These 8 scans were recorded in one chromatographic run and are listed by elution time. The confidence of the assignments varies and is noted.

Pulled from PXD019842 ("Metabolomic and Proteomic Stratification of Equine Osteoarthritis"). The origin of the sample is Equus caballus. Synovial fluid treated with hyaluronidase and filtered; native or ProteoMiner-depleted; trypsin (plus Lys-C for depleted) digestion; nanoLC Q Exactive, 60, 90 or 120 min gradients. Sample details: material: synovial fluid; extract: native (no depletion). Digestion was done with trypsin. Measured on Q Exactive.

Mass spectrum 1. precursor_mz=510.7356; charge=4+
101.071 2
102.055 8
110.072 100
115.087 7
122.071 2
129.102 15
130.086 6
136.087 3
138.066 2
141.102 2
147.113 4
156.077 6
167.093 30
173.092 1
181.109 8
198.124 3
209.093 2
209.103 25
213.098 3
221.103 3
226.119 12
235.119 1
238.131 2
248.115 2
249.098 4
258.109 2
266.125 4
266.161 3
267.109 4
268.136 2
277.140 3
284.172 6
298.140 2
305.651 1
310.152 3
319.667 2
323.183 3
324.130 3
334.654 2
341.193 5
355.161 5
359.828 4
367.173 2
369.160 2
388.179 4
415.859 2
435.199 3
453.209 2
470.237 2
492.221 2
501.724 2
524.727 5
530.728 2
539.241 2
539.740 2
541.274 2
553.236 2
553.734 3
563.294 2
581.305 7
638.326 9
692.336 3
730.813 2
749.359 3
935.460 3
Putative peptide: HATKDDNEHPQEPAEH[+57.0215]K
Match confidence: 0.50
Not ruled out: HATKDDNEHPQEPAE[+57.0215]HK (0.15)
Fragment matches (best match):
101.07  immonium Q
102.06  immonium E
110.07  immonium H
129.10  y1-H2O
130.09  y1-NH3
147.11  y1
173.09  int. AT
181.11  a2
198.12  int. PQ-CO
209.10  b2
226.12  int. PQ
235.12  int. HP
249.10  int. EH-H2O
258.11  int. QE
267.11  int. EH
268.14  b5-H2O++
277.14  b5++
298.14  int. EPA
310.15  b3
319.67  y5++
323.18  y2-H2O
324.13  int. EH[+57.0215]
334.65  b6++
341.19  y2
355.16  int. PQE
453.21  y3-NH3
470.24  y3
492.22  int. EHPQ
524.73  b9++
541.27  y4
638.33  y5
749.36  y6-H2O

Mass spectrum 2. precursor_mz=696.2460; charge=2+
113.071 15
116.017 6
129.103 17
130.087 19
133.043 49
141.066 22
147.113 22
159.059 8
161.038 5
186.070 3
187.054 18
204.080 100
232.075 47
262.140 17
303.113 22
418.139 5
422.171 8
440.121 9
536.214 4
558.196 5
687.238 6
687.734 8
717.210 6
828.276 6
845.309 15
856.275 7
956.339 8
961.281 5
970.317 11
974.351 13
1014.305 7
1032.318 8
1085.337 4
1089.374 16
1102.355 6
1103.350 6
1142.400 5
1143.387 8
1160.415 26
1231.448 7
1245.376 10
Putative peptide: C[+57.0215]AADESAENC[+57.0215]DK with a sodium ion in place of a proton (+21.982 Da); the site is not settled
Match confidence: 0.90
Protein match: Albumin (ALB, P35747)
Protein's organism: Equus caballus
Fragment matches:
129.10  y1-H2O
130.09  y1-NH3
133.04  a1
147.11  y1
204.08  a2
232.08  b2
262.14  y2
303.11  b3
418.14  b4
422.17  y3
536.21  y4
687.24  y5
687.73  parent-NH3++
828.28  y7-NH3
845.31  y7
856.28  b8
956.34  y8-H2O
970.32  b9
974.35  y8
1089.37  y9
1142.40  y10-H2O
1143.39  y10-NH3
1160.42  y10
1231.45  y11
1245.38  b11

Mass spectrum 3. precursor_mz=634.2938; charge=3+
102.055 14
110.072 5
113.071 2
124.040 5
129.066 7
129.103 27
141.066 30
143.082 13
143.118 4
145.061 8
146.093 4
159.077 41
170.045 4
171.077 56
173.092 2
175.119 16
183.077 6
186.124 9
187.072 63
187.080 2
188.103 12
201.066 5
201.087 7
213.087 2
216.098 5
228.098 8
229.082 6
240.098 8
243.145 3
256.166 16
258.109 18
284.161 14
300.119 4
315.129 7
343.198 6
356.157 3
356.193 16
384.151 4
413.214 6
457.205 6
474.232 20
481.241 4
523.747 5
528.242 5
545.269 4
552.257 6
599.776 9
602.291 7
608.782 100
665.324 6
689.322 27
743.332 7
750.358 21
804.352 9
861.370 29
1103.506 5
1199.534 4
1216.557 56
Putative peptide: GEAGSP[+15.9949]GIP[+15.9949]GGKGDSGAP[+15.9949]GER
Match confidence: 0.75
Fragment matches:
102.06  immonium E
129.07  int. AG
143.08  int. P[+15.9949]G-CO
145.06  int. GS
159.08  a2
171.08  int. P[+15.9949]G
173.09  int. EA-CO
175.12  y1
183.08  int. EA-H2O
186.12  int. GK
187.07  b2
201.09  int. EA
216.10  int. AGS
228.10  int. P[+15.9949]GG
240.10  b3-H2O
243.15  int. GGK
258.11  b3
284.16  int. P[+15.9949]GI
300.12  int. P[+15.9949]GE
315.13  b4
356.19  int. P[+15.9949]GGK
384.15  b5-H2O
413.21  int. P[+15.9949]GGKG
457.21  y4-NH3
474.23  y4
523.75  y11++
528.24  y5-NH3
545.27  y5
552.26  y12++
599.78  y13-H2O++
602.29  y6
608.78  y13++
665.32  y14++
689.32  y7
750.36  y16++
804.35  y8
861.37  y9
1103.51  y12
1199.53  y13-NH3
1216.56  y13

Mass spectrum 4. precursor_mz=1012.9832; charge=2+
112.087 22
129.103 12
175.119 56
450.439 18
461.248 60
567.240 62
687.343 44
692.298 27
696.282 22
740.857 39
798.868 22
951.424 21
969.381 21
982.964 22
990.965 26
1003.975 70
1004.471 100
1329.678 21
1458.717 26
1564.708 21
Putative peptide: KATEDEGSEQKIPEATNR with a sodium ion in place of a proton (+21.982 Da); the site is not settled
Match confidence: 0.40
Fragment matches:
112.09  immonium R-NH3
175.12  y1
461.25  y4
567.24  b5
687.34  y6
696.28  b6
969.38  b9
1003.98  parent-H2O++
1004.47  parent-NH3++
1329.68  y12
1458.72  y13
1564.71  b14

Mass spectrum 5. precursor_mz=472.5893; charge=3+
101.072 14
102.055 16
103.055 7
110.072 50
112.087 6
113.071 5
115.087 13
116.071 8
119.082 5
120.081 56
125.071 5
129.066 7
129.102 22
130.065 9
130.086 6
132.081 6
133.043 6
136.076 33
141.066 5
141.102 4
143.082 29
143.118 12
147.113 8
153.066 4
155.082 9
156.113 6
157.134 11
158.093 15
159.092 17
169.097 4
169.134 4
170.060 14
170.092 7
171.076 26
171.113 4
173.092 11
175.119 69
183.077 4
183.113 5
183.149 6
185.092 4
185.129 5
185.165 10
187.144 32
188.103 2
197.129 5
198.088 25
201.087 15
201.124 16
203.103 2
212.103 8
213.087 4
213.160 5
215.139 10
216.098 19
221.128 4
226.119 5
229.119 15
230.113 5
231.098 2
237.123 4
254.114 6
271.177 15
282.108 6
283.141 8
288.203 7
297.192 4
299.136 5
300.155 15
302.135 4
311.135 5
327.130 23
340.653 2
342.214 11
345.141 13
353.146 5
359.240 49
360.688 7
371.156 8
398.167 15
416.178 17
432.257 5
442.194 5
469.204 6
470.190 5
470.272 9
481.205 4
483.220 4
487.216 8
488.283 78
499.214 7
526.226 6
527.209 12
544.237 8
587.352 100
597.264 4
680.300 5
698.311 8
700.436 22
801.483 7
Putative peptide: [+57.0215]-GTEAAGATIVEAIR
Match confidence: 0.65
Fragment matches:
101.07  int. AG-CO
102.06  immonium E
112.09  immonium R-NH3
115.09  int. AA-CO
129.07  int. AG
143.08  int. AA
155.08  int. AT-H2O
157.13  int. AI-CO
158.09  y1-NH3
173.09  int. AT
175.12  y1
183.08  int. EA-H2O
185.13  int. AI
185.17  int. IV-CO
187.14  int. TI-CO
188.10  a2
197.13  int. TI-H2O
198.09  b2-H2O
201.09  int. EA
201.12  int. VE-CO
203.10  int. TE-CO
212.10  int. GAT-H2O
213.09  int. TE-H2O
213.16  int. IV
215.14  int. TI
216.10  b2
229.12  int. VE
230.11  int. GAT
231.10  int. TE
271.18  y2-NH3
288.20  y2
300.16  int. VEA
302.14  int. TEA
327.13  b3-H2O
342.21  y3-NH3
345.14  b3
359.24  y3
398.17  b4-H2O
416.18  b4
469.20  b5-H2O
470.27  y4-H2O
487.22  b5
488.28  y4
526.23  b6-H2O
544.24  b6
587.35  y5
597.26  b7-H2O
698.31  b8-H2O
700.44  y6
801.48  y7

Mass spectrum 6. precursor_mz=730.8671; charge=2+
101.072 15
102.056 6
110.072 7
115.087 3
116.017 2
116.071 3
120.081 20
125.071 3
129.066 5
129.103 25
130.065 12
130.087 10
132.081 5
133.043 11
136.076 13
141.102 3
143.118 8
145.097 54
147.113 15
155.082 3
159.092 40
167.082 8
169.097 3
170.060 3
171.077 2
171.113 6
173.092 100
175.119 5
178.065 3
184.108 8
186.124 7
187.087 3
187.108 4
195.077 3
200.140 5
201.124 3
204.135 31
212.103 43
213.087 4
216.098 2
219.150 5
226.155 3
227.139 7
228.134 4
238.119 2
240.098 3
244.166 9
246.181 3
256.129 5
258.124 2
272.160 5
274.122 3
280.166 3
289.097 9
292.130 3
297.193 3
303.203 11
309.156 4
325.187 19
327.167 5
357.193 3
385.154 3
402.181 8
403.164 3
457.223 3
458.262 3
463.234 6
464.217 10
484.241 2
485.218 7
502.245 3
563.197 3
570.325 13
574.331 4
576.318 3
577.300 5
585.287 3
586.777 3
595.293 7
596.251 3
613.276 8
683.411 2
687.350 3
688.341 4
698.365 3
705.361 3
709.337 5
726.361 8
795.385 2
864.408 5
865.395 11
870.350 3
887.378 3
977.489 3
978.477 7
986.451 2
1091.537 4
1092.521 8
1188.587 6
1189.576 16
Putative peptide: TAVPN[+0.9840]LC[+57.0215]QLC[+57.0215]VGK
Match confidence: 0.45
Not ruled out: TAVPNLC[+57.0215]Q[+0.9840]LC[+57.0215]VGK (0.45)
Fragment matches (best match):
101.07  immonium Q
129.10  y1-H2O
130.09  y1-NH3
133.04  immonium C(cam)
145.10  a2
147.11  y1
155.08  b2-H2O
173.09  b2
186.12  y2-H2O
187.11  y2-NH3
204.14  y2
244.17  a3
272.16  b3
303.20  y3
402.18  int. LC[+57.0215]Q
463.23  y4
484.24  b5
576.32  y5
586.78  y10-NH3++
595.29  y10++
687.35  y6-NH3
864.41  y7
977.49  y8
1092.52  y9
1189.58  y10

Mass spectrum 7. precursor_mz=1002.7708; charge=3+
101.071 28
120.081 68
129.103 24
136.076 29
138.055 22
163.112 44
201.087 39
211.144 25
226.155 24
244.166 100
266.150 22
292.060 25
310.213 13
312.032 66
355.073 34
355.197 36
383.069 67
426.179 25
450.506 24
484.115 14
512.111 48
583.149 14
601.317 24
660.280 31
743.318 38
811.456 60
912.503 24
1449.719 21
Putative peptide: C[+47.9847]C[+57.0215]AEADPPAC[+57.0215]YATVFDQFTPLVEEPK
Match confidence: 0.40
Fragment matches:
101.07  immonium Q
120.08  immonium F
129.10  y1-H2O
136.08  immonium Y
201.09  int. AE
211.14  int. PL
226.16  y2-H2O
244.17  y2
266.15  int. PPA
310.21  int. PLV
312.03  b2
355.07  a3
355.20  y3-H2O
383.07  b3
426.18  int. PPAC[+57.0215]
484.12  a4
512.11  b4
583.15  b5
601.32  y5
660.28  int. PPAC[+57.0215]YA
811.46  y7
912.50  y8
1449.72  y12

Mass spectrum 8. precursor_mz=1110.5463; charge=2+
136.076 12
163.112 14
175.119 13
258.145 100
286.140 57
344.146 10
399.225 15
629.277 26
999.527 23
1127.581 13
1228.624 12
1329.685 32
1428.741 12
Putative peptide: GDILDDYVTTQGASLFTFTR
Match confidence: 0.90
Explained intensity: 96%
Protein match: Plasminogen (PLG, A0A9L0SQ87)
Protein's organism: Equus caballus
Fragment matches:
136.08  immonium Y
175.12  y1
258.15  a3
286.14  b3
344.15  int. LDD
399.23  b4
629.28  b6
999.53  y9
1127.58  y10
1228.62  y11
1329.69  y12
1428.74  y13